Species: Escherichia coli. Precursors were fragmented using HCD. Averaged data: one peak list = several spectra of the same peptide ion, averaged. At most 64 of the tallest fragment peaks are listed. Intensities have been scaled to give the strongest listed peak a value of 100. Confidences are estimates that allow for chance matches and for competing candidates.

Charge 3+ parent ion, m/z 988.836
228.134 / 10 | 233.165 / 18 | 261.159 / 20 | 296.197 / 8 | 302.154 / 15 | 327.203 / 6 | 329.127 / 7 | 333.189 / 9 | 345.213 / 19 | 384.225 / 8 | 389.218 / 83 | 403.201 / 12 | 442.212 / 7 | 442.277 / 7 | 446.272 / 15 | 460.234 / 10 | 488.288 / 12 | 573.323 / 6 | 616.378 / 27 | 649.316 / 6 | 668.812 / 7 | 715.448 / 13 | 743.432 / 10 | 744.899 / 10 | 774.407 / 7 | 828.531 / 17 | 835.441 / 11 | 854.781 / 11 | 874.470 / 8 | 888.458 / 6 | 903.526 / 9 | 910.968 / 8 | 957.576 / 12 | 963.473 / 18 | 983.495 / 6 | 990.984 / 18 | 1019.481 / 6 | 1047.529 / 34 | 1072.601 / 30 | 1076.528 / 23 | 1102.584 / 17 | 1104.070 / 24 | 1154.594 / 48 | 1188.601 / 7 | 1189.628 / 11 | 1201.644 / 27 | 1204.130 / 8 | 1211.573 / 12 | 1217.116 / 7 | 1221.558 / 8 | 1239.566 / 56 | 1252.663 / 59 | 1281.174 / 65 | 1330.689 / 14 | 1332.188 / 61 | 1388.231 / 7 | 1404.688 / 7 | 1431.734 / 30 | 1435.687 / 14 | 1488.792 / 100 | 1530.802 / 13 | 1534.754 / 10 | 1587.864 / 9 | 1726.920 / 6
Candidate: ELTERN[+0.9840]GFAGYPVVTEENELVGIITGR
Conf.: 0.80
Alternative assignments: ELTERNGFAGYPVVTEEN[+0.9840]ELVGIITGR (0.10)
The doubt is over which residue is modified.
Source protein: Inosine-5'-monophosphate dehydrogenase (guaB, P0ADG7)
Species: Escherichia coli
Assigned peaks (top candidate):
333.19	y_3 +TGR
446.27	y_4 +I
616.38	y_6 +GI
715.45	y_7 +V
828.53	y_8 +L
957.58	y_9 +E
1019.48	b_9
1239.57	b_11 +GY
668.81	b_12(2+) +P
1435.69	b_13 +V
1534.75	b_14 +V
1221.56	b_11-H2O
1211.57	a_11